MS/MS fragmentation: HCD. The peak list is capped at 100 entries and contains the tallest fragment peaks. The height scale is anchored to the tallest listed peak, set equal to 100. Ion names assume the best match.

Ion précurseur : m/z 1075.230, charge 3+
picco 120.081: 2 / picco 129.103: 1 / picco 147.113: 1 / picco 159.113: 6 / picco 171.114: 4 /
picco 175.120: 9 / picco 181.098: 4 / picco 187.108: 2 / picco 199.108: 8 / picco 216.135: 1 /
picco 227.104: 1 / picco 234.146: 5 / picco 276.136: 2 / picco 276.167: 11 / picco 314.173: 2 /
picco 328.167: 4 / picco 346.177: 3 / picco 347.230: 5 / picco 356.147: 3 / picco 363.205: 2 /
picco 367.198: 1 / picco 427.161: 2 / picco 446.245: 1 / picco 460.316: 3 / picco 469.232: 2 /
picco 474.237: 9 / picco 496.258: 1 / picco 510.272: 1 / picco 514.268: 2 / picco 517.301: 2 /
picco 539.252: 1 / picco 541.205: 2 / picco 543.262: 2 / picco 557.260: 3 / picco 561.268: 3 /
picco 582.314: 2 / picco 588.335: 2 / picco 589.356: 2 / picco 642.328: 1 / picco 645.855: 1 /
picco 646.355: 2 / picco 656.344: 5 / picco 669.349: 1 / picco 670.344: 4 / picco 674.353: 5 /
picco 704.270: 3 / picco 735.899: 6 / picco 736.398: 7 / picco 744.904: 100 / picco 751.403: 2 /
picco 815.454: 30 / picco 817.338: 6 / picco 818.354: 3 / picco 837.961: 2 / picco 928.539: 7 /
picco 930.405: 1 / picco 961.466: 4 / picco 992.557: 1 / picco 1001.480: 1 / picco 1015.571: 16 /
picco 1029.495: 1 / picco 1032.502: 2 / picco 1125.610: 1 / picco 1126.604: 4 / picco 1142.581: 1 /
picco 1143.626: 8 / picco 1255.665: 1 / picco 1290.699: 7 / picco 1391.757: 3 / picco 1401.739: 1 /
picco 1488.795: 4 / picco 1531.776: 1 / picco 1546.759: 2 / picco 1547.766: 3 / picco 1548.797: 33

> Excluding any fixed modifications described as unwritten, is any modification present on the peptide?
Yes, modified as follows: oxidation on M8.

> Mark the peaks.
147.113 [y1]; 234.146 [y2]; 347.230 [y3]; 460.316 [y4]; 589.356 [y5]; 815.454 [y7]; 928.539 [y8]; 1015.571 [y9]; 1143.626 [y10]; 1290.699 [y11]; 645.855 [y11^2]; 1391.757 [y12]; 1488.795 [y13]; 744.904 [y13^2]; 837.961 [y15^2]; 129.103 [y1-H2O]; 216.135 [y2-H2O]; 1125.610 [y10-H2O]; 1126.604 [y10-NH3]; 735.899 [y13-H2O^2]; 736.398 [y13-NH3^2]; 159.113 [internal SV-CO]; 171.114 [internal PT-CO]; 181.098 [internal PT-H2O]; 187.108 [internal SV]; 199.108 [internal PT]; 227.104 [internal PE]; 276.136 [internal FQ]; 328.167 [internal PTF-H2O]; 346.177 [internal PTF]; 356.147 [internal PEE]; 469.232 [internal LPEE]; 474.237 [internal PTFQ]; 561.268 [internal PTFQS]; 582.314 [internal PEEIL]; 669.349 [internal PEEILS]; 674.353 [internal PTFQSL]; 120.081 [imm(F)]

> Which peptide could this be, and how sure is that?
* LIKHTEYM[+15.9949]EFLKSVPTFQSLPEEILSK, fairly high

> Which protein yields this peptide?
cGMP-dependent protein kinase 1 (PRKG1, Q13976), residues 206 to 232.

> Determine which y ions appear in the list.
y1, y2, y3, y4, y5, y7, y8, y9, y10, y11, y12, y13 and y15.

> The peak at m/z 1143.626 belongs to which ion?
m/z 1143.626 corresponds to y10, i.e. the last 10 residues (QSLPEEILSK), charge 1+.

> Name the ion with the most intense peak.
Ion: y13^2. m/z: 744.904. Corresponds to the last 13 residues (PTFQSLPEEILSK), charge 2+.